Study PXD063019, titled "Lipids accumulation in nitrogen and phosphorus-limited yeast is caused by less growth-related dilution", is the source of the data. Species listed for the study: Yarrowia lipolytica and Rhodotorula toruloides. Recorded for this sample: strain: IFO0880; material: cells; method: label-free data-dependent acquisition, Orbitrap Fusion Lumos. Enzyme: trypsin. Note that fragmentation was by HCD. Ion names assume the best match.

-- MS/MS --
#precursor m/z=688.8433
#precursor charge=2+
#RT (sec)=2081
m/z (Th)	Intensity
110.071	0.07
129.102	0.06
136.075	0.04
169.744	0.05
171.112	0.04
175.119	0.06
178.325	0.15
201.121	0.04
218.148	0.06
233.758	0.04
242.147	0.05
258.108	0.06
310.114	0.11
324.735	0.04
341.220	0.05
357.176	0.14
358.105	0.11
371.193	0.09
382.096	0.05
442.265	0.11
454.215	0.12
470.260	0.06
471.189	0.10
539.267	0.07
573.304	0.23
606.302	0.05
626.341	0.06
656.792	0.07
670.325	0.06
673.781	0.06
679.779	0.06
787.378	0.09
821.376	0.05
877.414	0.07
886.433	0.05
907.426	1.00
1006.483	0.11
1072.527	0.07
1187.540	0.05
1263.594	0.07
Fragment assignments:
- 136.075: imm Y
- 171.112: b2
- 175.119: y1
- 242.147: b3
- 258.108: QE internal
- 357.176: GAEV internal
- 371.193: b4
- 442.265: a5
- 454.215: y7++
- 470.260: b5
- 907.426: y7
- 1006.483: y8
- 1263.594: y11
Top candidate: IGAEVPQEQYSR
ID confidence: near certain, 99%
Formula: C59H93N17O21 | Precursor error: -0.8 ppm | Share of listed intensity explained: 50% | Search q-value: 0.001 | Measured neutral mass: 1375.672 Da | Residues the ladder does not order: P6-S11